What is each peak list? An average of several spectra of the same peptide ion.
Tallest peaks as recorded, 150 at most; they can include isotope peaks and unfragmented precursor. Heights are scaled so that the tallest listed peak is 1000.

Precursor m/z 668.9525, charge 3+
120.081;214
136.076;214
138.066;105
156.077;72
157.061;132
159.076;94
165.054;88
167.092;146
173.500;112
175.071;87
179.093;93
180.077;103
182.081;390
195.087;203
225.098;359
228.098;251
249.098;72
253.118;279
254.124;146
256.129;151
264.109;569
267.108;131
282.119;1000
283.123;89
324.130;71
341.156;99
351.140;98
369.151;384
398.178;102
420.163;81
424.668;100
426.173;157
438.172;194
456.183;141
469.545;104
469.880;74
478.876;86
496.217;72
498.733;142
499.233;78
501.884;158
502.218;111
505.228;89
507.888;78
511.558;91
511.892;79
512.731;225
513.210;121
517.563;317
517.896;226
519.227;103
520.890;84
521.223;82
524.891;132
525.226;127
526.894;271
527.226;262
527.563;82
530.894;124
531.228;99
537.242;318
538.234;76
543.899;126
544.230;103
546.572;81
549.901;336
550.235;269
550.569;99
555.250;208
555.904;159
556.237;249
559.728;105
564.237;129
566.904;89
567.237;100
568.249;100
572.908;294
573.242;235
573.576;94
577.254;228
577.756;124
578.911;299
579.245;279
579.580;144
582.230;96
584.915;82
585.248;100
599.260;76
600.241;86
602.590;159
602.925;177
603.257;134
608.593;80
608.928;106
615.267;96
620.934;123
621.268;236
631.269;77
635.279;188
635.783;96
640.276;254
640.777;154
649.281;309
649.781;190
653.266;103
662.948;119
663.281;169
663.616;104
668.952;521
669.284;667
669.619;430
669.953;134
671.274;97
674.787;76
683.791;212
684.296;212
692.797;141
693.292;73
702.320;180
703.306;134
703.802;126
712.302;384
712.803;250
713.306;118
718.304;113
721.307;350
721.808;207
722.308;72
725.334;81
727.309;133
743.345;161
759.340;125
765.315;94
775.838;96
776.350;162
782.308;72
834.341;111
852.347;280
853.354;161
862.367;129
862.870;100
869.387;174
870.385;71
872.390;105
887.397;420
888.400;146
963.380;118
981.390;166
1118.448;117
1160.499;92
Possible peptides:
* SGHSSVFGQHESGSGHSSAY: almost certain
Mods: none
Formula: C83H117N27O32
Calculated mass: 2003.8358 Da
Matched intensity: 56%
From protein: Hornerin (HRNR, Q86YZ3)
Species: Homo sapiens
Peak assignments:
- F immonium, 120.08
- Y immonium, 136.08
- internal SS-H2O, 157.06
- internal SA, 159.08
- internal GH-CO, 167.09
- internal SS, 175.07
- y1, 182.08
- internal GH, 195.09
- internal HS, 225.10
- internal HE-H2O, 249.10
- y2, 253.12
- b3-H2O, 264.11
- internal HE, 267.11
- b3, 282.12
- b3 M+1, 283.12
- a4, 341.16
- b4-H2O, 351.14
- b4, 369.15
- b5-H2O, 438.17
- b5, 456.18
- b10 2+, 512.73
- b6-H2O, 537.24
- b6, 555.25
- y11 2+, 559.73
- y5, 564.24
- b11-H2O 2+, 568.25
- b11 2+, 577.25
- b11 2+ M+1, 577.76
- y18 3+, 620.93
- y6, 621.27
- b13-H2O 2+, 640.28
- b13-H2O 2+ M+1, 640.78
- b13 2+, 649.28
- b13 2+ M+1, 649.78
- parent-H2O 3+, 662.95
- parent-NH3 3+, 663.28
- parent-NH3 3+ M+1, 663.62
- parent 3+, 668.95
- parent 3+ M+1, 669.28
- parent 3+ M+2, 669.62
- parent 3+ M+3, 669.95
- b14-H2O 2+, 683.79
- b14-H2O 2+ M+1, 684.30
- b14 2+, 692.80
- b14 2+ M+1, 693.29
- b7, 702.32
- b15-H2O 2+, 712.30
- b15-H2O 2+ M+1, 712.80
- b15-H2O 2+ M+2, 713.31
- b15 2+, 721.31
- b15 2+ M+1, 721.81
- b15 2+ M+2, 722.31
- b8, 759.34
- y8, 765.32
- y9-H2O, 834.34
- y9, 852.35
- y9 M+1, 853.35
- y17 2+, 862.37
- y17 2+ M+1, 862.87
- b9-H2O, 869.39
- b9-H2O M+1, 870.39
- b9, 887.40
- b9 M+1, 888.40
- y10-H2O, 963.38
- y10, 981.39
- y11, 1118.45

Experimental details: The sample derives from Homo sapiens. Fragmentation: HCD.